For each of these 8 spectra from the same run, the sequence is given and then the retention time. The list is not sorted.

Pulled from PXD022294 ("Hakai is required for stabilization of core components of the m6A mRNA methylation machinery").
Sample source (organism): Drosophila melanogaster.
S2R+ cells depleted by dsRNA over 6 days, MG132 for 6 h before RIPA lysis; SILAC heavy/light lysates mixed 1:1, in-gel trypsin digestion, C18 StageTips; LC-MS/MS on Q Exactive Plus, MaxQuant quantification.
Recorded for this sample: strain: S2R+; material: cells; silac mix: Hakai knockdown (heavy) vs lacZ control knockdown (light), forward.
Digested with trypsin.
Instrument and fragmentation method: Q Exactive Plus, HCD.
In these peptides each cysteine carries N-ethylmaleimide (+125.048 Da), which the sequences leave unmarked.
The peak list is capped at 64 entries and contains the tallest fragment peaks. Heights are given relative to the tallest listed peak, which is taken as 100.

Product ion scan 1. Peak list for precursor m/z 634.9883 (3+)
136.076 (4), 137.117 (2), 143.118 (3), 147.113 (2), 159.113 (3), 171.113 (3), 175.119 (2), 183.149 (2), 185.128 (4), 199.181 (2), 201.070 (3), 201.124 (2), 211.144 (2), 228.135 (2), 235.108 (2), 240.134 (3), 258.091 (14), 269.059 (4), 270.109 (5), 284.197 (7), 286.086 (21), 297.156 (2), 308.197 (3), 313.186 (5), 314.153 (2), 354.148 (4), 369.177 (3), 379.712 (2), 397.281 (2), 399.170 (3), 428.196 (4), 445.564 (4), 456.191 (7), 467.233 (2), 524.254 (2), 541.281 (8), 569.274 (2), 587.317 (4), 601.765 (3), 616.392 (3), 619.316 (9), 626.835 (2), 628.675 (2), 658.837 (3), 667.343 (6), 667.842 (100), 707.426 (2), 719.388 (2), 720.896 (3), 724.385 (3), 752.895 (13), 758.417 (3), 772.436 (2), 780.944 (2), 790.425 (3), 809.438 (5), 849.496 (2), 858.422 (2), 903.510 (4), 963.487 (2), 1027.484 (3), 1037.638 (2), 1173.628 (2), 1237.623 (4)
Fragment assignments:
185.128,y1 +R[Label:13C(6)15N(4)]
313.186,y2 +Q
1027.484,y8
1237.623,y10 +PI
619.316,y10++
667.842,y11++ +P
724.385,y12++ +L
752.895,y13++ +G
809.438,y14++ +I
286.086,b2 +GC
399.170,b3 +I
456.191,b4 +G
569.274,b5 +L
963.487,y8-CH4SO
1173.628,y10-CH4SO
587.317,y10-CH4SO++
658.837,y11-H2O++
720.896,y13-CH4SO++
258.091,a2
428.196,a4
541.281,a5
143.118,internal IG-CO
171.113,internal IG
183.149,internal LP-CO
201.124,internal IS
211.144,internal LP
284.197,internal IGL
308.197,internal LPP
ID: GCIGLPPISHM[Oxidation]TLEQR[Label:13C(6)15N(4)] (99%)
RT: 99.0 min

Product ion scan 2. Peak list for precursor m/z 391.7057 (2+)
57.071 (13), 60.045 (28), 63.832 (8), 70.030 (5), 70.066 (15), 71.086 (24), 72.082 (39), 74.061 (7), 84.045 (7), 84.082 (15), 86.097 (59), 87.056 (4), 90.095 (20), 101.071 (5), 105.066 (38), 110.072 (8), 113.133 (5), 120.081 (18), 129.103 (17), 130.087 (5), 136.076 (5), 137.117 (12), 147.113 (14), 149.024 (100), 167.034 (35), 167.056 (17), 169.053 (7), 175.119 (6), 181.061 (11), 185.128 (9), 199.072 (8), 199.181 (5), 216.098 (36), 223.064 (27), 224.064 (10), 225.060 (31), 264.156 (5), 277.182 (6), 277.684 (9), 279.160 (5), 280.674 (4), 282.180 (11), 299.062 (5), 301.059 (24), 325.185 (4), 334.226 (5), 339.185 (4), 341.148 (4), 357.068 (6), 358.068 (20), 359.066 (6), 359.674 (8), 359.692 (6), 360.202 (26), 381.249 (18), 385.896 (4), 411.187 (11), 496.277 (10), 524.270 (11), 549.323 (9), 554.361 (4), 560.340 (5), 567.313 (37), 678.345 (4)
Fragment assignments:
185.128,y1 +R[Label:13C(6)15N(4)]
282.180,y2 +P
381.249,y3 +V
496.277,y4 +D
567.313,y5 +A
216.098,b2 +SQ
678.345,y6-NH3
339.185,y6-H2O++
199.072,b2-NH3
60.045,a1
70.066,immonium P
72.082,immonium V
84.045,immonium Q-NH3
101.071,immonium Q
ID: SQADVPR[Label:13C(6)15N(4)] (99%)
RT: 14.6 min

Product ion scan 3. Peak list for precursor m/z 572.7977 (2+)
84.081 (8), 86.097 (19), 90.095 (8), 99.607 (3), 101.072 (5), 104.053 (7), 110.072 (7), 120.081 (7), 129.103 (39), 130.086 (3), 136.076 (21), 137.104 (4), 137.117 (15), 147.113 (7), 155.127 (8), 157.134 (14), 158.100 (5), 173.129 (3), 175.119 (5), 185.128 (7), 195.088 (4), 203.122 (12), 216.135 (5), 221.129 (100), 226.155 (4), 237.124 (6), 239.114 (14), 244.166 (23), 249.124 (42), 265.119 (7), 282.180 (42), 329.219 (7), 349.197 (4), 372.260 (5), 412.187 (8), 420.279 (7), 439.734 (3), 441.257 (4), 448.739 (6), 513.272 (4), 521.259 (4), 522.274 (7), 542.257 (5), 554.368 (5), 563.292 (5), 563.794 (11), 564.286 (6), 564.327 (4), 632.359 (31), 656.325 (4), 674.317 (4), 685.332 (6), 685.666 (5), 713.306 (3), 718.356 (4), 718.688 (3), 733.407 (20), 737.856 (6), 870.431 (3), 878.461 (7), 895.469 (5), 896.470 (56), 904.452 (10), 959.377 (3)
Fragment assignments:
155.127,y1 +K[Label:13C(6)15N(2)]
420.279,y3 +K[Label:13C(6)15N(2)]E
632.359,y5 +PD
733.407,y6 +T
896.470,y7 +Y
448.739,y7++
522.274,y8++ +F
249.124,b2 +TF
412.187,b3 +Y
137.117,y1-H2O
878.461,y7-H2O
439.734,y7-H2O++
513.272,y8-H2O++
221.129,a2
563.794,prec-H2O++
564.286,prec-NH3++
237.124,internal YT-CO
265.119,internal YT
349.197,internal PDK[Label:13C(6)15N(2)]
120.081,immonium F
136.076,immonium Y
ID: TFYTPDK[Label:13C(6)15N(2)]EK[Label:13C(6)15N(2)] (99%)
RT: 27.7 min

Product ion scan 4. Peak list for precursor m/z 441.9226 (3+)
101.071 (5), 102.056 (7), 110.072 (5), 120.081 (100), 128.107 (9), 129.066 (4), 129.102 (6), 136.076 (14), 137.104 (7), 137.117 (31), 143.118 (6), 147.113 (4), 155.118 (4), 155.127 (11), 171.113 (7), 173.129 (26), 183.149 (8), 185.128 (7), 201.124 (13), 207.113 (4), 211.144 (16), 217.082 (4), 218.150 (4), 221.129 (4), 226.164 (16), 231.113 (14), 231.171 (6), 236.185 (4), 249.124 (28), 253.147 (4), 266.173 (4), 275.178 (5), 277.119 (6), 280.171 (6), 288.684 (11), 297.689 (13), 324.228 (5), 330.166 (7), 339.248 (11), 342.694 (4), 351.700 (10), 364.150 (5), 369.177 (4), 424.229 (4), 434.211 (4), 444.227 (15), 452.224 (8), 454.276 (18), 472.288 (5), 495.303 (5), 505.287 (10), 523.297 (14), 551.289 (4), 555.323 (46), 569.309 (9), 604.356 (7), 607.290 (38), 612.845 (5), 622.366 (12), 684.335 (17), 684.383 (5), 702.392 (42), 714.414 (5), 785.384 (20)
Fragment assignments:
155.127,y1 +K[Label:13C(6)15N(2)]
226.164,y2 +A
339.248,y3 +L
454.276,y4 +D
555.323,y5 +T
702.392,y6 +F
351.700,y6++
612.845,y11++
236.185,b2 +VK[Label:13C(6)15N(2)]
523.297,b5 +EGT
622.366,b6 +V
137.117,y1-H2O
684.383,y6-H2O
342.694,y6-H2O++
505.287,b5-H2O
253.147,b5-H2O++
604.356,b6-H2O
495.303,a5
173.129,internal TV-CO
185.128,internal LA
201.124,internal TV
217.082,internal TD
221.129,internal FT-CO
231.113,internal FT-H2O
249.124,internal FT
330.166,internal TDL
364.150,internal FTD
424.229,internal K[Label:13C(6)15N(2)]EGT
102.056,immonium E
120.081,immonium F
ID: VK[Label:13C(6)15N(2)]EGTVFTDLAK[Label:13C(6)15N(2)] (99%)
RT: 63.0 min

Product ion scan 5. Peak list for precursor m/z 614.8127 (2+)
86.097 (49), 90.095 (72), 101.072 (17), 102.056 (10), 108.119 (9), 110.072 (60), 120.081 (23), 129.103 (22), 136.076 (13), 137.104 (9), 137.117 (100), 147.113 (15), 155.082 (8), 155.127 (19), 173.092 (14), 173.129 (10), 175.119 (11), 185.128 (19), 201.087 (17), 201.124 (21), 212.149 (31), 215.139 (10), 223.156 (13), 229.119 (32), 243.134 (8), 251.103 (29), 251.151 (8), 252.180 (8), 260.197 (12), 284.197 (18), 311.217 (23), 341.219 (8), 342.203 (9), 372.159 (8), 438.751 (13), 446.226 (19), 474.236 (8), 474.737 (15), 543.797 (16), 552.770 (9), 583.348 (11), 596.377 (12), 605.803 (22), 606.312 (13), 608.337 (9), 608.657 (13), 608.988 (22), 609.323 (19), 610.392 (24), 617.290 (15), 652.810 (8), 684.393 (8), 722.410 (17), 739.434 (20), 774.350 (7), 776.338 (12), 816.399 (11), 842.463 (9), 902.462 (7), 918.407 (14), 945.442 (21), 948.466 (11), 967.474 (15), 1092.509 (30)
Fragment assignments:
155.127,y1 +K[Label:13C(6)15N(2)]
212.149,y2 +G
311.217,y3 +V
816.399,y7
945.442,y8 +E
1092.509,y9 +F
918.407,b7
137.117,y1-H2O
605.803,prec-H2O++
102.056,immonium E
120.081,immonium F
ID: K[Label:13C(6)15N(2)]FEEFNDVGK[Label:13C(6)15N(2)] (99%)
RT: 46.5 min

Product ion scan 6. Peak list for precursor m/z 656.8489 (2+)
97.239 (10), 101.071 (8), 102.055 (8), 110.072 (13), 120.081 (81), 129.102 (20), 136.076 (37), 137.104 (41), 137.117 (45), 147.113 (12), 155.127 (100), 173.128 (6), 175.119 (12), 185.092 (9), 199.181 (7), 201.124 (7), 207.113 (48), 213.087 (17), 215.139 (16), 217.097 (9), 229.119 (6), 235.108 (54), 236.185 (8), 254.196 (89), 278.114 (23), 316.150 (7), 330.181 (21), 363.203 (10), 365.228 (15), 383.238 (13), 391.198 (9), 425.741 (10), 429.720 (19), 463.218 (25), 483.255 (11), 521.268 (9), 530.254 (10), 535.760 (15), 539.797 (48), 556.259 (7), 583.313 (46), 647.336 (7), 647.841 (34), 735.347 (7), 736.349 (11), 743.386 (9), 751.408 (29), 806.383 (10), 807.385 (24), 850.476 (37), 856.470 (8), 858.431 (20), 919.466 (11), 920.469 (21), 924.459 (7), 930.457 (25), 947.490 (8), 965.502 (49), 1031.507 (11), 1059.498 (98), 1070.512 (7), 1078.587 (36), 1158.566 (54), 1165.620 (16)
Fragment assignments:
155.127,y1 +K[Label:13C(6)15N(2)]
254.196,y2 +V
383.238,y3 +E
751.408,y6 +SR[Label:13C(6)15N(4)]D
850.476,y7 +V
425.741,y7++
965.502,y8 +D
483.255,y8++
1078.587,y9 +L
539.797,y9++
1165.620,y10 +S
583.313,y10++
235.108,b2 +FS
463.218,b4 +LD
930.457,b8
1059.498,b9 +E
530.254,b9++
1158.566,b10 +V
137.117,y1-H2O
236.185,y2-H2O
365.228,y3-H2O
947.490,y8-H2O
217.097,b2-H2O
330.181,b3-H2O
207.113,a2
1031.507,a9
647.841,prec-H2O++
173.128,internal SL-CO
201.124,internal SL
229.119,internal LD
316.150,internal SLD
102.055,immonium E
120.081,immonium F
ID: FSLDVSR[Label:13C(6)15N(4)]DEVK[Label:13C(6)15N(2)] (99%)
RT: 69.0 min

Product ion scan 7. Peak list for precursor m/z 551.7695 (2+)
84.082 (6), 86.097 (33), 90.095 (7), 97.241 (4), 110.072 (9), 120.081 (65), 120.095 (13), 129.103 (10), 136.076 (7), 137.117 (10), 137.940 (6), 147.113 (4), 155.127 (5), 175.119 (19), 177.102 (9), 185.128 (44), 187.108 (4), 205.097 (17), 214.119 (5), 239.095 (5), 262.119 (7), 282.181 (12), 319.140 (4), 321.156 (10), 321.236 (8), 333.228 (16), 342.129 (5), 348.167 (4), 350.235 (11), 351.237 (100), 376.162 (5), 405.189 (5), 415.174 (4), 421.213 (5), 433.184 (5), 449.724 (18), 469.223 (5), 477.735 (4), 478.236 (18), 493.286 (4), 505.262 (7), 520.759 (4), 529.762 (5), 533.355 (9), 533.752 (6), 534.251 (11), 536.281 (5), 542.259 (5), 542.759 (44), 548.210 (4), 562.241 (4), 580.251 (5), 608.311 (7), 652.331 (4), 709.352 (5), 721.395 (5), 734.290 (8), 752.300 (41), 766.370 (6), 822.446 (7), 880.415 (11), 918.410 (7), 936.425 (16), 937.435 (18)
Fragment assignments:
185.128,y1 +R[Label:13C(6)15N(4)]
351.237,y2 +R[Label:13C(6)15N(4)]
421.213,y8++
449.724,y9++ +G
478.236,y10++ +G
205.097,b2 +FG
262.119,b3 +G
319.140,b4 +G
376.162,b5 +G
433.184,b6 +G
580.251,b7 +F
752.300,b9 +GD
918.410,b10 +R[Label:13C(6)15N(4)]
333.228,y2-H2O
415.174,b6-H2O
562.241,b7-H2O
734.290,b9-H2O
177.102,a2
348.167,a5
405.189,a6
542.759,prec-H2O++
120.081,immonium F
ID: FGGGGGFGDR[Label:13C(6)15N(4)]R[Label:13C(6)15N(4)] (99%)
RT: 27.6 min

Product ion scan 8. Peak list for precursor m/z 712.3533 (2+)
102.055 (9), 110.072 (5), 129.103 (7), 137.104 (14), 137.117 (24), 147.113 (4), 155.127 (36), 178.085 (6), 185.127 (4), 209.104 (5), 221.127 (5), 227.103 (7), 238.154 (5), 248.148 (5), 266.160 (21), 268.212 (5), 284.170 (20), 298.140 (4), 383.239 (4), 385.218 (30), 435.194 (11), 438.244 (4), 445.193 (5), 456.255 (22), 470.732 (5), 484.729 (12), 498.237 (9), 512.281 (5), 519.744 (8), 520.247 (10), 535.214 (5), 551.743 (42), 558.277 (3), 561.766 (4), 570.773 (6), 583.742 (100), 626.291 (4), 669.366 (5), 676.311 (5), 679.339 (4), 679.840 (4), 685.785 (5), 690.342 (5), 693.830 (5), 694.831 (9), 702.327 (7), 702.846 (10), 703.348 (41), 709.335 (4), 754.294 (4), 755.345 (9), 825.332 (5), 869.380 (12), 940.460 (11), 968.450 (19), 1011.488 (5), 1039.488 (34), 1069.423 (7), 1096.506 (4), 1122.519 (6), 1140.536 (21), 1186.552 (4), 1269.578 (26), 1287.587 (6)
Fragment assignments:
155.127,y1 +K[Label:13C(6)15N(2)]
284.170,y2 +E
385.218,y3 +T
456.255,y4 +A
669.366,y6 +NV
1186.552,y10
238.154,b2 +AR[Label:13C(6)15N(4)]
498.237,b4 +ME
626.291,b5 +Q
755.345,b6 +E
869.380,b7 +N
435.194,b7++
968.450,b8 +V
484.729,b8++
1039.488,b9 +A
520.247,b9++
1140.536,b10 +T
570.773,b10++
1269.578,b11 +E
137.117,y1-H2O
266.160,y2-H2O
438.244,y4-H2O
519.744,y9-NH3++
221.127,b2-NH3
1122.519,b10-H2O
561.766,b10-H2O++
940.460,a8
1011.488,a9
703.348,prec-H2O++
102.055,immonium E
ID: AR[Label:13C(6)15N(4)]MEQENVATEK[Label:13C(6)15N(2)] (99%)
RT: 19.1 min